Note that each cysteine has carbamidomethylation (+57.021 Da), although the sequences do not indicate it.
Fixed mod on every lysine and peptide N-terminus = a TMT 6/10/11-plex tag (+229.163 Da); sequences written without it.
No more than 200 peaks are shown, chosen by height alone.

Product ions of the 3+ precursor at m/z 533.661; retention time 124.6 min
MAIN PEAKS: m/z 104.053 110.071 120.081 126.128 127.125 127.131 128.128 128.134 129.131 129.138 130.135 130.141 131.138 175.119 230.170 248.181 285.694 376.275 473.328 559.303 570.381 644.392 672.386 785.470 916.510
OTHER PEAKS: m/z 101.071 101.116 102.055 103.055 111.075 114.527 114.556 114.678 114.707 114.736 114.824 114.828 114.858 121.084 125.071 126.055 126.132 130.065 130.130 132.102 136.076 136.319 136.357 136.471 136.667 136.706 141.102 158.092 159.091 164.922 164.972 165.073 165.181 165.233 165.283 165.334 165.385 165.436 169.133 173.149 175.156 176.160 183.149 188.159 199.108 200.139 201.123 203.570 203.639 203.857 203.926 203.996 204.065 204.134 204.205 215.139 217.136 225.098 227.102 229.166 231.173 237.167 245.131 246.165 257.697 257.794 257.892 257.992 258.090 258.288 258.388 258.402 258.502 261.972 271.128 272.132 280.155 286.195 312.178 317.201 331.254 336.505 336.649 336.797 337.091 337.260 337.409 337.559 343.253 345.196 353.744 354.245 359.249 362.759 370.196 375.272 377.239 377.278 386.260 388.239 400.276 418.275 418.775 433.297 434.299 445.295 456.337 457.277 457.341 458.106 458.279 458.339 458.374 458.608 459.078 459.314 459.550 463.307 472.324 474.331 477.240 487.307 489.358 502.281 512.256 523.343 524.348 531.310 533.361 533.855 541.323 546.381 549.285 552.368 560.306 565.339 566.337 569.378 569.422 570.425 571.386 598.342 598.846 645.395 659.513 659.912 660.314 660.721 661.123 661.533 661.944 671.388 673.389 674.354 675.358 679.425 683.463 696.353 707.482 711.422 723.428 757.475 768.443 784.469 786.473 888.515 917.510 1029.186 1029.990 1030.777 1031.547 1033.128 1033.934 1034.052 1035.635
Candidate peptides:
#1 SANGLLMLPPK	secure
Mods: only the fixed ones; Chemical formula: C67[13C]8H129N15[15N]2O18S; Intensity explained: 63%; Cleavages seen: 10 of 10; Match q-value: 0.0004; Protein match: Gephyrin (Gphn, Q8BUV3); Protein's organism: Mus musculus; Precursor neutral mass: 1597.961 Da
Fragment ions: 376.28 -> y1 | 473.33 -> y2 | 237.17 -> y2 2+ | 570.38 -> y3 | 285.69 -> y3 2+ | 683.46 -> y4 | 317.20 -> b1 | 388.24 -> b2 | 502.28 -> b3 | 559.30 -> b4 | 672.39 -> b5 | 785.47 -> b6 | 916.51 -> b7 | 359.25 -> y1-NH3 | 552.37 -> y3-H2O | 768.44 -> b6-NH3 | 531.31 -> a4 | 644.39 -> a5 | 757.48 -> a6 | 888.52 -> a7 | 217.14 -> int LM-CO | 245.13 -> int LM | 104.05 -> immonium M | 230.17 -> tag ion | 126.13 -> tag reporter | 126.13 -> tag reporter | 127.13 -> tag reporter | 127.13 -> tag reporter | 128.13 -> tag reporter | 128.13 -> tag reporter | 129.13 -> tag reporter | 129.14 -> tag reporter | 130.13 -> tag reporter | 130.14 -> tag reporter | 130.14 -> tag reporter | 131.14 -> tag reporter | 231.17 -> tag ion isotope | 286.20 -> y3 2+ isotope | 377.28 -> y1 isotope | 474.33 -> y2 isotope | 560.31 -> b4 isotope | 571.39 -> y3 isotope | 645.40 -> a5 isotope | 673.39 -> b5 isotope | 786.47 -> b6 isotope | 917.51 -> b7 isotope

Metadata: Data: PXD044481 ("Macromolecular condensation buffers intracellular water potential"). The sample was sourced from Mus musculus. Conditions of this sample: material: primary lung fibroblasts; tmt channels: control, hypoosmotic, hyperosmotic, low temperature, high temperature (duplicates) mixed in one run. The protease used was trypsin. Instrument and fragmentation method: Q Exactive, HCD.